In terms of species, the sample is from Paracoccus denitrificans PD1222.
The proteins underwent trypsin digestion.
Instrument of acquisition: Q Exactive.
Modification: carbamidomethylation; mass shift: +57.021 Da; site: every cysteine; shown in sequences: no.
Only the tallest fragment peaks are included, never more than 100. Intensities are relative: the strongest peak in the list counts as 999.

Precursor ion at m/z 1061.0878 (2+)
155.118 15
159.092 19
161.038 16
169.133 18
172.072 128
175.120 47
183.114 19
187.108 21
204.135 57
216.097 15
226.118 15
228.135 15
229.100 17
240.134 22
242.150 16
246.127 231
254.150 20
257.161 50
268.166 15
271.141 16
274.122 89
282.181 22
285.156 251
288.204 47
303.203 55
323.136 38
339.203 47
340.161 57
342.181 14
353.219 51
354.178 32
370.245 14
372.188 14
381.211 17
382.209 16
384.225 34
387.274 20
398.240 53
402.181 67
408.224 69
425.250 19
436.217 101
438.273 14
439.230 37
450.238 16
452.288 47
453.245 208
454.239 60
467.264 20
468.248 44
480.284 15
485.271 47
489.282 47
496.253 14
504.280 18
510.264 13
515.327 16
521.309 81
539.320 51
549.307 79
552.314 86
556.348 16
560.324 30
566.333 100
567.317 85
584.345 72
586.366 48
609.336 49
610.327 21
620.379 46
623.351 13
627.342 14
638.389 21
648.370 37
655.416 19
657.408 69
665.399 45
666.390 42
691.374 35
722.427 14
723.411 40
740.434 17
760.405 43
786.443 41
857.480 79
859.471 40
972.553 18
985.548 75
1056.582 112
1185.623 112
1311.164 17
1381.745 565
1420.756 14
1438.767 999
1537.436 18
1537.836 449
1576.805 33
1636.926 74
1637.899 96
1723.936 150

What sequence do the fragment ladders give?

Precursor: m/z 1061.0878; charge: 2+; neutral mass: 2120.161 Da.

The y-ion series, read from the C-terminus, with a start of 19.018 (water plus a proton):
y1 175.120: +156.102 = R
y2 288.204: +113.084 = L/I
y3 387.274: +99.070 = V
y4 515.327: +128.053 = Q
y5 586.366: +71.039 = A
y6 657.408: +71.042 = A
y7 786.443: +129.035 = E
y8 857.480: +71.037 = A
y9 985.548: +128.068 = Q
y10 1056.582: +71.034 = A
y11 1185.623: +129.041 = E
y13 1381.745: +196.122 = a gap that fits P + V (order open)
y14 1438.767: +57.022 = G
y15 1537.836: +99.069 = V
y17 1723.936: +186.100 = a gap that fits S + V (order open)
Gap between the last y ion and the whole peptide (MH+): 397.23 = unidentified residues

Here is the b series, read from the N-terminus and starting from a proton (1.007):
b2 172.072: +171.065 = a gap that fits G + N (order open)
b3 285.156: +113.084 = L/I
b4 398.240: +113.084 = L/I
b5 485.271: +87.031 = S
b6 584.345: +99.074 = V
b? 740.434: +156.089 = a gap that fits R, or G + V (order open)

Putting the steps together: <171.065>LLSVVG<196.122>EAQAEAAQVLR. This is not a full sequence. L = Leu or Ile.

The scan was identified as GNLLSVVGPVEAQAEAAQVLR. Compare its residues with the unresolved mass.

Gap 171.065 -> GN (171.064)
Gap 196.122 -> PV (196.121)
Its calculated mass is 2120.159 Da, and the precursor gives 2120.161.

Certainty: 98%
Peak annotations: 172.072 is b2; 175.120 is y1; 187.108 is int(SV); 228.135 is int(NL); 254.150 is int(VGP); 257.161 is a3; 271.141 is int(AQA); 285.156 is b3; 288.204 is y2; 353.219 is int(VVGP); 370.245 is y3-17; 381.211 is b4-17; 387.274 is y3; 398.240 is b4; 467.264 is b5-18; 468.248 is b5-17; 485.271 is b5; 515.327 is y4; 556.348 is a6; 566.333 is b6-18; 567.317 is b6-17; 584.345 is b6; 586.366 is y5; 657.408 is y6; 665.399 is b7-18; 666.390 is b7-17; 691.374 is y13(2+); 722.427 is b8-18; 723.411 is b8-17; 740.434 is b8; 760.405 is y15-18(2+); 786.443 is y7; 857.480 is y8; 985.548 is y9; 1056.582 is y10; 1185.623 is y11; 1381.745 is y13; 1420.756 is y14-18; 1438.767 is y14; 1537.836 is y15; 1636.926 is y16; 1723.936 is y17
Probably mixed in: CLQSAIANAENNHNLDVDNLIVAEAWVGK, 3+, precursor 1060.19. Ions: 204.135 is y2; 274.122 is b2; 303.203 is y3; 402.181 is b3; 489.282 is y4; 859.471 is y8; 972.553 is y9